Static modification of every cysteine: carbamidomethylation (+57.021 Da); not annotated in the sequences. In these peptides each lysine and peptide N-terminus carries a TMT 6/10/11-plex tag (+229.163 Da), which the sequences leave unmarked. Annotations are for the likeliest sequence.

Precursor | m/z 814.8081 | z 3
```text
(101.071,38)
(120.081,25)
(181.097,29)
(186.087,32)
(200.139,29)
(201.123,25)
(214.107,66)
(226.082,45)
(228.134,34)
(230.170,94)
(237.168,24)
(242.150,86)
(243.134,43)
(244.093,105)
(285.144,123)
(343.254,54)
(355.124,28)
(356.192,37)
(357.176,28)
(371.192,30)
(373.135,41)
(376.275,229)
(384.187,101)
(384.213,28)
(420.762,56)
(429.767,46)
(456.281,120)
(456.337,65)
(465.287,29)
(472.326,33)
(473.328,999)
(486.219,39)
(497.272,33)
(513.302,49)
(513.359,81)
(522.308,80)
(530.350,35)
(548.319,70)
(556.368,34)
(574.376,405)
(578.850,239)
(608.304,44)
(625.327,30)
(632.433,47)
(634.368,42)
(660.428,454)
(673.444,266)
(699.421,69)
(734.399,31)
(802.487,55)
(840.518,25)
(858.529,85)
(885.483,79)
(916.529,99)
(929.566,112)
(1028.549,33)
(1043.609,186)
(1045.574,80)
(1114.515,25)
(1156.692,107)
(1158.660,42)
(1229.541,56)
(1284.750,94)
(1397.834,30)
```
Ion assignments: 376.275: y(1); 473.328: y(2); 237.168: y(2)++; 574.376: y(3); 673.444: y(4); 802.487: y(5); 916.529: y(6); 1045.574: y(7); 1158.660: y(8); 343.254: b(1); 456.337: b(2); 513.359: b(3); 660.428: b(4); 858.529: b(6); 929.566: b(7); 1043.609: b(8); 1156.692: b(9); 1284.750: b(10); 1397.834: b(11); 556.368: y(3)-H2O; 1028.549: y(7)-NH3; 840.518: b(6)-H2O; 632.433: a(4); 186.087: int. AN; 200.139: int. NL-CO; 201.123: int. VT; 226.082: int. EN-H2O; 228.134: int. NL; 242.150: int. LQ; 243.134: int. LE; 244.093: int. EN; 355.124: int. ENE-H2O; 356.192: int. NLQ; 357.176: int. LEN; 371.192: int. QLE; 373.135: int. ENE; 384.187: int. PTAN; 486.219: int. LENE; 497.272: int. PTANL; 625.327: int. PTANLQ; 101.071: imm Q; 120.081: imm F; 230.170: cleaved tag
Best hit: LLGFPTANLQLENEVTPK - 0.99
Chemical formula: C106[13C]8H186N24[15N]2O32 | Monoisotopic mass: 2441.3936 Da | Share of listed intensity explained: 77% | Bonds covered: 16 of 17 | Observed mass: 2441.402 Da | Stretches of unproven order: P5-T6

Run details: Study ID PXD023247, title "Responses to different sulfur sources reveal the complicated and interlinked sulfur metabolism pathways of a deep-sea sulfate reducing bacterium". Species sampled: Oceanidesulfovibrio marinus. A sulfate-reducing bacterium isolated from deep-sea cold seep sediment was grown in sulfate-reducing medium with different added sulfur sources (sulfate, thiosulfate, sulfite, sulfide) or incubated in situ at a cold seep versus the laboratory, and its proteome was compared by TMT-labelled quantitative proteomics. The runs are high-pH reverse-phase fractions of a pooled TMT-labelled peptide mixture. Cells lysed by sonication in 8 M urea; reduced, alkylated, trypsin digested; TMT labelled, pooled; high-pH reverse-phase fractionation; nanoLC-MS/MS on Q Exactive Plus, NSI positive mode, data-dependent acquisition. Experimental condition: run type: fraction series; strain: CS1; material: cells. The protease used was trypsin. The fragmentation method was HCD, and the measurements were made on Q Exactive Plus.